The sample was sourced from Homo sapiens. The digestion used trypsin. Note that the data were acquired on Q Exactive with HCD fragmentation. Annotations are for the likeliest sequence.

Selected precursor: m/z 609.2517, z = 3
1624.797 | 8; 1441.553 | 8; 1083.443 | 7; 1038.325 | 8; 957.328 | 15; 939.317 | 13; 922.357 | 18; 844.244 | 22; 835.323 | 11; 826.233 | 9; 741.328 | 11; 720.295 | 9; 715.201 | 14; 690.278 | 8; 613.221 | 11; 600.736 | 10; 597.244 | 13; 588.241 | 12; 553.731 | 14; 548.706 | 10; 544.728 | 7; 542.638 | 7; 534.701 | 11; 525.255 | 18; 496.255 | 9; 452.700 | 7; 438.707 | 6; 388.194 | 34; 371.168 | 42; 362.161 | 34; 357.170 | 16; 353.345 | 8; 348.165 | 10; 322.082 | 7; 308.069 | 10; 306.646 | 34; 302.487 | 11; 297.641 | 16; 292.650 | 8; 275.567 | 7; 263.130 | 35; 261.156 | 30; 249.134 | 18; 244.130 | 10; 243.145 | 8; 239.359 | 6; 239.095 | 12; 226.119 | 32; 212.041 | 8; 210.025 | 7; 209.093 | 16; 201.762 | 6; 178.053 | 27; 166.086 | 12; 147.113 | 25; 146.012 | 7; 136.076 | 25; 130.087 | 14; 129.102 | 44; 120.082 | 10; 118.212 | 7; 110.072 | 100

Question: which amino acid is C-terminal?
Phenylalanine (F).

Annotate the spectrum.
immonium H at 110.072; immonium F at 120.082; immonium Y at 136.076; y1 at 166.086; b5(2+) at 263.130; b6-H2O(2+) at 297.641; b6(2+) at 306.646; b7-H2O(2+) at 362.161; b7(2+) at 371.168; b4 at 388.194; b8(2+) at 452.700; b5 at 525.255; b10-H2O(2+) at 544.728; b10(2+) at 553.731; b11-H2O(2+) at 588.241; b11(2+) at 597.244; b13(2+) at 690.278; y7 at 720.295; b7 at 741.328; y8 at 835.323; y9 at 922.357

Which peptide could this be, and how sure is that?
RSSGHSEYSDSEGHSGF
Est. probability: 0.99